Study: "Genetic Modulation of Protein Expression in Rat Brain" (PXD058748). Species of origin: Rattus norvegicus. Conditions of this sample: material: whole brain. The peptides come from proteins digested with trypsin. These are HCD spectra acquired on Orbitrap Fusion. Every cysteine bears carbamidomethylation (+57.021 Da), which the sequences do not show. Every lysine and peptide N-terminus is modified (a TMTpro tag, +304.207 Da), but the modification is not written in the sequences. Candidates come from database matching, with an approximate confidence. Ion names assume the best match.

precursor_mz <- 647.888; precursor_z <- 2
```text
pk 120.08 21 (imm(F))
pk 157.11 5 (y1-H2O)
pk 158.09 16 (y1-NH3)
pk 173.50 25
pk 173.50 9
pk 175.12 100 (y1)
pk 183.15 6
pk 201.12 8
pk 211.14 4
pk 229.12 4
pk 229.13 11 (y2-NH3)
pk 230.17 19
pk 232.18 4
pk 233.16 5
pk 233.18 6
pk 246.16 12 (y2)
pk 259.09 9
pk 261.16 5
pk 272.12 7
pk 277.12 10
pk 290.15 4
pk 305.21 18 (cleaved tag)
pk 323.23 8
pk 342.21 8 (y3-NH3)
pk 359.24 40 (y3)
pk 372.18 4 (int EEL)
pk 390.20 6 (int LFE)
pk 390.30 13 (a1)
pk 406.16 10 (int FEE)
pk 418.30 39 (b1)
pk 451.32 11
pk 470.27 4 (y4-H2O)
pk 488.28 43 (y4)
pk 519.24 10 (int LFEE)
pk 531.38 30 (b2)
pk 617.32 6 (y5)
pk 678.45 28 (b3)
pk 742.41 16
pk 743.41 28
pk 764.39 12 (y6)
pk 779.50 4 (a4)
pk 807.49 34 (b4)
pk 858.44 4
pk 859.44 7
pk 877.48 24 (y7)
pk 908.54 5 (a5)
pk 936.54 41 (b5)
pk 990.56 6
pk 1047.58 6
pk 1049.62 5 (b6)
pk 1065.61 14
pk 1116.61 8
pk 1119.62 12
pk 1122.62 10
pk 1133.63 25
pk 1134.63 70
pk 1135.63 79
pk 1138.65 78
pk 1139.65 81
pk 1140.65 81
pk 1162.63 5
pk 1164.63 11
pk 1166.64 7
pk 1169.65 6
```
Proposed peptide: LLFEELAR
Probability correct: 99%
Mods: only the fixed ones | Molecular formula: C54[13C]7H100N12[15N]2O16 | Cleavages seen: 7 of 7 | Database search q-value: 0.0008